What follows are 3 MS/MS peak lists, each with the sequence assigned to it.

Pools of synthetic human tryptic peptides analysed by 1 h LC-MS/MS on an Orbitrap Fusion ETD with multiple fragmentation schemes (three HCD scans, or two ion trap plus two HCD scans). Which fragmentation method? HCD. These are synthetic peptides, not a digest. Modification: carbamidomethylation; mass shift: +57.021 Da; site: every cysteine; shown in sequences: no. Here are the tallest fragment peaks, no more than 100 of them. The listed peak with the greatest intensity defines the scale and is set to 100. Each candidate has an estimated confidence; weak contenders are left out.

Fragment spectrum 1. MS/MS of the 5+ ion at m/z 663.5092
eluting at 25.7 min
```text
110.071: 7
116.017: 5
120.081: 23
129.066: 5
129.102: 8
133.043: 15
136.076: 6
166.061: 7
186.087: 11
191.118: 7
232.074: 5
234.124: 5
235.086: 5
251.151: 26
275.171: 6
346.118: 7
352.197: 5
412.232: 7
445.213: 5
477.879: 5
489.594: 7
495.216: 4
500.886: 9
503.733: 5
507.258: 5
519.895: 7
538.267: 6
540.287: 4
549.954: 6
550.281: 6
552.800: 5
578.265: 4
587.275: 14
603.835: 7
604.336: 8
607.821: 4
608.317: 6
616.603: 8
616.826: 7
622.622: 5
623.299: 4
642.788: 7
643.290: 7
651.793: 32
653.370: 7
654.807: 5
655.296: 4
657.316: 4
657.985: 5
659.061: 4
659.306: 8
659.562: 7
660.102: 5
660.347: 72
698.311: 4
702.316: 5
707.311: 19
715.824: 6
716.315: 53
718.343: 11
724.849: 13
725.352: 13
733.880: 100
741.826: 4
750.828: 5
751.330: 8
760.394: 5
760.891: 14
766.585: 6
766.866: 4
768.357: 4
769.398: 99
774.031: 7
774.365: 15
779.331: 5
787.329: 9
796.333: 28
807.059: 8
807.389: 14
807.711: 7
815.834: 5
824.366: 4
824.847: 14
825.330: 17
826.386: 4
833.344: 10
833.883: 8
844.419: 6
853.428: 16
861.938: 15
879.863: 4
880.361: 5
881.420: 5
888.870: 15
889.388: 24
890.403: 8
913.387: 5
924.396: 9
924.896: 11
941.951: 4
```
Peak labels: y2 +QK (275.171), y3 +H (412.232), y4 +Q (540.287), y5 +L (653.370), y9(2+) (552.800), y10(2+) +Q (616.826), y11(2+) +S (660.347), y12(2+) +F (733.880), y12(3+) (489.594), y13(2+) +A (769.398), y15(2+) +GQ (861.938), y16(2+) +C (941.951), b2 +IH (251.151), b3 +T (352.197), b5 +GE (538.267), b9(2+) (507.258), b10(2+) +C (587.275), b11(2+) +E (651.793), b12(2+) +E (716.315), b12(3+) (477.879), b13(2+) +C (796.333), b14(2+) +G (824.847), b15(2+) +Q (888.870), b16(2+) +A (924.396), b16(3+) (616.603), y1-18 (129.102), y10-18(2+) (607.821), y10-17(2+) (608.317), y13-18(2+) (760.394), y13-17(2+) (760.891), y15-17(2+) (853.428), b10-18(2+) (578.265), b11-18(2+) (642.788), b11-17(2+) (643.290), b12-18(2+) (707.311), b13-18(2+) (787.329), b14-18(2+) (815.834), b15-18(2+) (879.863), b15-17(2+) (880.361), parent-17(5+) (660.102), internal GQ (186.087), internal CGQ (346.118), H immonium (110.071), F immonium (120.081), C(cam) immonium (133.043), Y immonium (136.076), b16(2+) iso1 (924.896)
Sequence: IHTGEKPYSCEECGQAFSQNSHLLQHQK
Assignment confidence: 0.99
Close rivals: none close
Backbone bonds with an ion: 18 of 27

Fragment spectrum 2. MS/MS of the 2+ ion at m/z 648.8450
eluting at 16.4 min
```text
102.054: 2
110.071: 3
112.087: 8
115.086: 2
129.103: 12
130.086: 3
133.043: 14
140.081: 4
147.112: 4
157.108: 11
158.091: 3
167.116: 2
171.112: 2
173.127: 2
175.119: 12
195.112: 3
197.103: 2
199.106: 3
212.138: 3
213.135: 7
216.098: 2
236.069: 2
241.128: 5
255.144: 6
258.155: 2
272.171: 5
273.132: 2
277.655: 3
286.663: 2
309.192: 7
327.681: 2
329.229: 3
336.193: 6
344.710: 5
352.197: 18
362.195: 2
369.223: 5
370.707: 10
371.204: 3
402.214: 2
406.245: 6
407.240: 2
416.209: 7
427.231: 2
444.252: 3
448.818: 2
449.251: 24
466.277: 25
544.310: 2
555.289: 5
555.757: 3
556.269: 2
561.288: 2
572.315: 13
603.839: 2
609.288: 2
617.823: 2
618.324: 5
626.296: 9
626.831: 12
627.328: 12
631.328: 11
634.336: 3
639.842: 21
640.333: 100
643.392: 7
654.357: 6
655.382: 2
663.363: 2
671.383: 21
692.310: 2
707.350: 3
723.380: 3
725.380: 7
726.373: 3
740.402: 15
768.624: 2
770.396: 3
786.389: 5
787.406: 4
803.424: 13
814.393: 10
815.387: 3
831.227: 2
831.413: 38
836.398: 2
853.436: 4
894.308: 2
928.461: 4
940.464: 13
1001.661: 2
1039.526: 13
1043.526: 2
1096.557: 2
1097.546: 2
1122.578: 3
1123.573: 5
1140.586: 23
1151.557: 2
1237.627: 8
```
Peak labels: y1 +R (175.119), y2 +P (272.171), y3 +P (369.223), y4 +P (466.277), y5 +C (626.296), y6 +V (725.380), y7 +Q (853.436), y8 +S (940.464), y9 +V (1039.526), y10 +T (1140.586), b2 +RT (258.155), b4 +VS (444.252), b5 +Q (572.315), b5(2+) (286.663), b6 +V (671.383), b6(2+) (336.193), b7 +C (831.413), b7(2+) (416.209), b8 +P (928.461), b10 +PP (1122.578), y1-18 (157.108), y1-17 (158.091), y2-17 (255.144), y3-17 (352.197), y4-17 (449.251), y5-17 (609.288), y7-17 (836.398), y10-17 (1123.573), b2-17 (241.128), b4-17 (427.231), b5-17 (555.289), b5-18(2+) (277.655), b6-17 (654.357), b6-17(2+) (327.681), b7-17 (814.393), a3 (329.229), a6 (643.392), parent-18(2+) (639.842), parent-17(2+) (640.333), internal PP-28 (167.116), internal PP (195.112), internal SQ (216.098), R-17 immonium (112.087), C(cam) immonium (133.043)
Sequence: RTVSQVCPPPR
Assignment confidence: 0.99
Close rivals: none close
Backbone bonds with an ion: 10 of 10

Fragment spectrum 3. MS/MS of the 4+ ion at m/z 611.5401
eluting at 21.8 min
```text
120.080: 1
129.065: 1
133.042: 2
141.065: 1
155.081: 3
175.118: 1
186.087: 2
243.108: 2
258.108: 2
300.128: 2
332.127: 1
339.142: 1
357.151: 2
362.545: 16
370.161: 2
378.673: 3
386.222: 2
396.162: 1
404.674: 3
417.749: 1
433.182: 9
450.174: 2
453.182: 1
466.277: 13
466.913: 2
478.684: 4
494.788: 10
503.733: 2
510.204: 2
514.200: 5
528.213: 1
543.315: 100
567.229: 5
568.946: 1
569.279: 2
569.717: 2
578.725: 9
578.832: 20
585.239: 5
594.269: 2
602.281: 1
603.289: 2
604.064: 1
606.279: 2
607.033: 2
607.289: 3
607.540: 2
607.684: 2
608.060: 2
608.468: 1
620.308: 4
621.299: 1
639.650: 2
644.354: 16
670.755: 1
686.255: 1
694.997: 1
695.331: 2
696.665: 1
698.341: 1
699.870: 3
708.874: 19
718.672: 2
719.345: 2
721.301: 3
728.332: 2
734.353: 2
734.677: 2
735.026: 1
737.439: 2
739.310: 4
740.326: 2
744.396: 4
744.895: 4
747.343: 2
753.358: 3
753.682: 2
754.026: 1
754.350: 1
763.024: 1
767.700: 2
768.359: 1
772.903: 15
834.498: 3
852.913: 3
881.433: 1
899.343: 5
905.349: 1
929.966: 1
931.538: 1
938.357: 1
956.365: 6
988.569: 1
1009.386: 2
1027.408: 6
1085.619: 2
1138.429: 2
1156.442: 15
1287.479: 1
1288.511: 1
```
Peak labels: y1 +R (175.118), y6 (737.439), y7 +P (834.498), y7(2+) (417.749), y8 +P (931.538), y8(2+) (466.277), y9 +G (988.569), y9(2+) (494.788), y10 +P (1085.619), y10(2+) (543.315), y10(3+) (362.545), y11(2+) +A (578.832), y11(3+) (386.222), y12(2+) +M (644.354), y13(2+) +E (708.874), y14(2+) +A (744.396), y15(2+) +G (772.903), y16(2+) +C (852.913), y16(3+) (568.946), y17(2+) +G (881.433), y18(2+) +P (929.966), y18(3+) (620.308), y24(3+) (734.353), y25(3+) +G (753.358), b3 +GGA (186.087), b4 +G (243.108), b5 +G (300.128), b6 +G (357.151), b9 +GGG (528.213), b10 +G (585.239), b12 +PG (739.310), b13 +C (899.343), b14 +G (956.365), b15 +A (1027.408), b16 +E (1156.442), b17 +M (1287.479), y13-18(2+) (699.870), b6-18 (339.142), b7-18 (396.162), b8-18 (453.182), b9-18 (510.204), b10-18 (567.229), b12-18 (721.301), b14-18 (938.357), b15-18 (1009.386), b16-18 (1138.429), parent-18(4+) (607.033), parent-17(4+) (607.289), internal GA (129.065), internal GP (155.081), internal GAE (258.108), internal AEM (332.127), C(cam) immonium (133.042), y16(3+) iso1 (569.279), parent-17(4+) iso1 (607.540), y14(2+) iso1 (744.895)
Sequence: GGAGGGGGGGPGCGAEMAPGPPPHKSLR
Assignment confidence: 0.99
Close rivals: none close
Backbone bonds with an ion: 19 of 27